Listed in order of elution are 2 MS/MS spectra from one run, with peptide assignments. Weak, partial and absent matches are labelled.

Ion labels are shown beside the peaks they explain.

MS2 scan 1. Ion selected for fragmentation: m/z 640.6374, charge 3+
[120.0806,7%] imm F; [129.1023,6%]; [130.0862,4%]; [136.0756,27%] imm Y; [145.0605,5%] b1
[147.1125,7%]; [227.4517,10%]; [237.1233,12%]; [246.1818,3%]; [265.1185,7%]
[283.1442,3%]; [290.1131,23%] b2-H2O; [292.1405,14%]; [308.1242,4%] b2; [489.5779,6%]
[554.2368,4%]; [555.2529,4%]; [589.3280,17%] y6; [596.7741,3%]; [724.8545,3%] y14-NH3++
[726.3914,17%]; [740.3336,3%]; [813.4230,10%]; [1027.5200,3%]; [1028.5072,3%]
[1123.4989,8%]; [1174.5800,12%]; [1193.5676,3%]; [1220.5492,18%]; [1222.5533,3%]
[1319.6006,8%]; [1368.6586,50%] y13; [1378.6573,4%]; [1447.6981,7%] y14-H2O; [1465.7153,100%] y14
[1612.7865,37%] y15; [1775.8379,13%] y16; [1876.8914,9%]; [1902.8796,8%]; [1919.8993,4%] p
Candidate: (carb)-TYFPHFDVSHGSAQVKG, long shot

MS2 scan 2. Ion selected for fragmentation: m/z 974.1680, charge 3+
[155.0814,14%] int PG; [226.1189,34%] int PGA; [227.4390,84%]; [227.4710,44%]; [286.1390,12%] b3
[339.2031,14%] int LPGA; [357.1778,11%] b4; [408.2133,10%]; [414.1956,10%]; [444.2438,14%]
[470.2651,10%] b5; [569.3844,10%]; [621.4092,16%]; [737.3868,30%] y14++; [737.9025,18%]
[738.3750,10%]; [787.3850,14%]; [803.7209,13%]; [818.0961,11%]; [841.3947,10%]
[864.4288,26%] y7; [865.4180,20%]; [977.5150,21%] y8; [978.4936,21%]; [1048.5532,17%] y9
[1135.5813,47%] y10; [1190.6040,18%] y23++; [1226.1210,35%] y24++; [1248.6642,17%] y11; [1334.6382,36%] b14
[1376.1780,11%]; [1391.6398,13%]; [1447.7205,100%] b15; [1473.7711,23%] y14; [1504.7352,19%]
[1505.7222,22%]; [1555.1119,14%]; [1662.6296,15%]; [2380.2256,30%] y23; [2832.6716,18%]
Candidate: VADALANAAGHLDDLPGALSALSDLHAH(cam)K, long shot; alternatively VADALANAAGHLDDLPGALSALSDLH(cam)AHK, long shot; alternatively VADALANAAGHLDDLPGALSALSD(cam)LHAHK, long shot
Positional isomers that this scan does not fully resolve.

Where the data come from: In terms of species, the sample is from Mus musculus. Sample details: strain: C57BL/6; material: bone marrow; method: proteomics LC-MS/MS, Orbitrap Exploris 240. Proteolytic enzyme: trypsin.